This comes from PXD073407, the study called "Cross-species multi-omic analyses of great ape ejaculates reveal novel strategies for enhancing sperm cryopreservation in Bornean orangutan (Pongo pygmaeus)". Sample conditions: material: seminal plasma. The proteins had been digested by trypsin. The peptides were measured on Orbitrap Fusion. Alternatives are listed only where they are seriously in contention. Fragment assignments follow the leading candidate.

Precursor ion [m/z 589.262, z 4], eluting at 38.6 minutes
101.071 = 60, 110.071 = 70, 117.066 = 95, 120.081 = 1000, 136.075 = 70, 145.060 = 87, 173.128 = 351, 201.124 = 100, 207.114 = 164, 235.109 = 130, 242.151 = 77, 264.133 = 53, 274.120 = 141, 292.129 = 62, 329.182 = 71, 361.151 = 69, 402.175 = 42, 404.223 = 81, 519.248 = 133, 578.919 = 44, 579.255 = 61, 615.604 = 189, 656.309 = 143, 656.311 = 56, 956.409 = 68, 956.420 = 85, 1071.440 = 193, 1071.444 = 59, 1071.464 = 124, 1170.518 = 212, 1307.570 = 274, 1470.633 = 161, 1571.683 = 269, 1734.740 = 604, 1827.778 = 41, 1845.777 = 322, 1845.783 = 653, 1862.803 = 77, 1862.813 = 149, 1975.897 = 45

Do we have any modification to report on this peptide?
No modification to report.

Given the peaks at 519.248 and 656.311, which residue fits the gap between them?
Delta = 137.063; match: histidine (H) (residue mass 137.059).

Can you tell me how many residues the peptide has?
Peptide length = 20 residues.

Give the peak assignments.
404.22 is y3 +QTR; 519.25 is y4 +D; 656.31 is y5 +H; 956.42 is y8 +AND; 1071.44 is y9 +D; 1170.52 is y10 +V; 1307.57 is y11 +H; 1470.63 is y12 +Y; 1571.68 is y13 +T; 1734.74 is y14 +Y; 578.92 is y14+++; 1862.80 is y15 +Q; 1975.90 is y16 +I; 145.06 is b2 +GS; 292.13 is b3 +F; 1845.78 is y15-NH3; 274.12 is b3-H2O; 361.15 is b4-H2O; 117.07 is a2; 264.13 is a3; 173.13 is internal-SI-CO; 201.12 is internal-SI; 207.11 is internal-SF-CO; 235.11 is internal-SF; 242.15 is internal-IQ; 329.18 is internal-SIQ; 402.18 is internal-TYH; 101.07 is Imm-Q; 110.07 is Imm-H; 120.08 is Imm-F; 136.08 is Imm-Y; 579.26 is y14+++ isotope

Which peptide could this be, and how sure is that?
GSFSIQYTYHVDANDHDQTR [0.99]